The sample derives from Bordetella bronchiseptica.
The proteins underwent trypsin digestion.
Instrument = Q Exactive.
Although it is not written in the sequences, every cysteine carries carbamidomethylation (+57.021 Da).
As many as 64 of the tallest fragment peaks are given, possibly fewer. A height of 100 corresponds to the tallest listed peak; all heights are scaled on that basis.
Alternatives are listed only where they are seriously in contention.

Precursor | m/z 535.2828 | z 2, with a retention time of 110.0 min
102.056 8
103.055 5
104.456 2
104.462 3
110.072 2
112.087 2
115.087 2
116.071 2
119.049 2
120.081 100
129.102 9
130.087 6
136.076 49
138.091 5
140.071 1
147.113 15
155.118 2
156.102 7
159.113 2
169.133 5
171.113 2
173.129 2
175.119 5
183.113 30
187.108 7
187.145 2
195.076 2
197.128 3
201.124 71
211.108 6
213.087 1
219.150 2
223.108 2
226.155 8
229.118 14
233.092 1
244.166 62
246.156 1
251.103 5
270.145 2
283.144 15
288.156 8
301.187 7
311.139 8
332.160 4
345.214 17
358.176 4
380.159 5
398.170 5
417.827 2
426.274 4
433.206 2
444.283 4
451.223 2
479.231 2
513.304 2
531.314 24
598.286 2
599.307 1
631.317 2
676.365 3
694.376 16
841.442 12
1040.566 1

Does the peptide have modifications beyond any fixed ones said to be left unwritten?
Modifications to report: none.

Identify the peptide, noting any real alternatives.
{"EVFYSVTPK": "confident"}

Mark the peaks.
[(120.08, "immonium F"), (201.12, "a2"), (244.17, "y2"), (136.08, "immonium Y"), (531.31, "y5"), (345.21, "y3"), (694.38, "y6"), (283.14, "int FY-CO"), (147.11, "y1"), (229.12, "b2"), (841.44, "y7"), (129.10, "y1-H2O"), (102.06, "a1"), (226.16, "y2-H2O"), (288.16, "int SVT"), (311.14, "int FY"), (187.11, "int SV"), (211.11, "b2-H2O"), (130.09, "y1-NH3"), (380.16, "int FYS-H2O"), (398.17, "int FYS"), (251.10, "int YS"), (444.28, "y4"), (358.18, "b3-H2O"), (426.27, "y4-H2O"), (676.37, "y6-H2O"), (513.30, "y5-H2O"), (159.11, "int SV-CO"), (223.11, "int YS-CO"), (270.15, "int SVT-H2O"), (233.09, "int YS-H2O")]

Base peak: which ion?
m/z 120.081 is immonium F: the immonium ion of phenylalanine.

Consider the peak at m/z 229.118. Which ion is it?
m/z 229.118 is identified as b2, representing the first 2 residues (EV), charge 1+.

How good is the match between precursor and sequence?
The m/z should be 535.2819 in theory, so the error is +1.8 ppm.

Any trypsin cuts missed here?
Zero missed sites.